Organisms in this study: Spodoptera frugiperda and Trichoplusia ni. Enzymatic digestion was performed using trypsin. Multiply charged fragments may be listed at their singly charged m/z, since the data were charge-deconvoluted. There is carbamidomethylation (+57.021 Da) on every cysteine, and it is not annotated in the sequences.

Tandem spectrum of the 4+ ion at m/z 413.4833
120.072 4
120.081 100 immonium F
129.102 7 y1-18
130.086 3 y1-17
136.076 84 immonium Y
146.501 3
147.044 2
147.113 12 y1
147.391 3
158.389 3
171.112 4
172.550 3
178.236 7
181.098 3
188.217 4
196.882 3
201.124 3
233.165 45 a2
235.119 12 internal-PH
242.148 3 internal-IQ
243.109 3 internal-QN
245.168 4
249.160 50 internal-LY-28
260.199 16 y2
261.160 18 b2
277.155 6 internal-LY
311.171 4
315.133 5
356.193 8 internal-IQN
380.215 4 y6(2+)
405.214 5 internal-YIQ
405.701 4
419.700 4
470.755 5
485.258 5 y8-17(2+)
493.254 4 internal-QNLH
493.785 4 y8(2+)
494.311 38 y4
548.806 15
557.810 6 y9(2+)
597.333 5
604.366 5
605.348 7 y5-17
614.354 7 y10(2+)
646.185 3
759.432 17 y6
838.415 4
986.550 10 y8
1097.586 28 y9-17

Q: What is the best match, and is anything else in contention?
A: FLYIQNLHQPHIK [secure, 99%]

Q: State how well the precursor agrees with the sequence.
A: The calculated m/z is 413.4833, so the error is -0.1 ppm.

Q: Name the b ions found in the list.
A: b2.

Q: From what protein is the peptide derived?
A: WD repeat-containing protein 75 (LOC113498556, A0A7E5W192, Trichoplusia ni), residues 187 to 199.

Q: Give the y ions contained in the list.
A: y1, y2, y4, y6, y8, y9 and y10.